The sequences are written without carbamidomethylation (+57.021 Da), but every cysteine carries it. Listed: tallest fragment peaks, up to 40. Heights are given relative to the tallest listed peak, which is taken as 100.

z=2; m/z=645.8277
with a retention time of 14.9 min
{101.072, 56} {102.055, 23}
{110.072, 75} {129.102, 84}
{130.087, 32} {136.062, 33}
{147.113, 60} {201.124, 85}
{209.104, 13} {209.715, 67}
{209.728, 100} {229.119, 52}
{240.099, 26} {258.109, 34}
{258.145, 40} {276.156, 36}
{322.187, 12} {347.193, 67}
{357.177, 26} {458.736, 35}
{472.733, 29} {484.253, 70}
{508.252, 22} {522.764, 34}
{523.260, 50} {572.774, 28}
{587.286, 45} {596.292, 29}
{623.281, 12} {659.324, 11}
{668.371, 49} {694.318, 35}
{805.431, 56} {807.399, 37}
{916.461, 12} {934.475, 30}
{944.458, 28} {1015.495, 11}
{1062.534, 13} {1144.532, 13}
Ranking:
1) VEQEHALHAEK, 99%
Molecular formula: C55H87N17O19; Monoisotopic mass: 1289.6364 Da; Mass error: +3.4 ppm; Bonds covered: 10 of 10; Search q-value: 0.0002; Precursor neutral mass: 1289.641 Da; Residues whose order the peaks leave open: none
Peak identities: immonium Q (101.072) | immonium E (102.055) | immonium H (110.072) | y1-H2O (129.102) | y1-NH3 (130.087) | y1 (147.113) | a2 (201.124) | int(HA) (209.104) | b2 (229.119) | int(EQ-H2O) (240.099) | int(EQ) (258.109) | y2-H2O (258.145) | y2 (276.156) | int(HAL) (322.187) | y3 (347.193) | b3 (357.177) | y8-H2O++ (458.736) | b8++ (472.733) | y4 (484.253) | b9++ (508.252) | y9-H2O++ (522.764) | y9-NH3++ (523.260) | b10++ (572.774) | y10-H2O++ (587.286) | y10++ (596.292) | b5 (623.281) | y6 (668.371) | b6 (694.318) | y7 (805.431) | b7 (807.399) | y8-H2O (916.461) | y8 (934.475) | b8 (944.458) | b9 (1015.495) | y9 (1062.534) | b10 (1144.532)

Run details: Organism: Macrostomum lignano. The enzyme used for digestion was trypsin. Instrument: Q Exactive, HCD.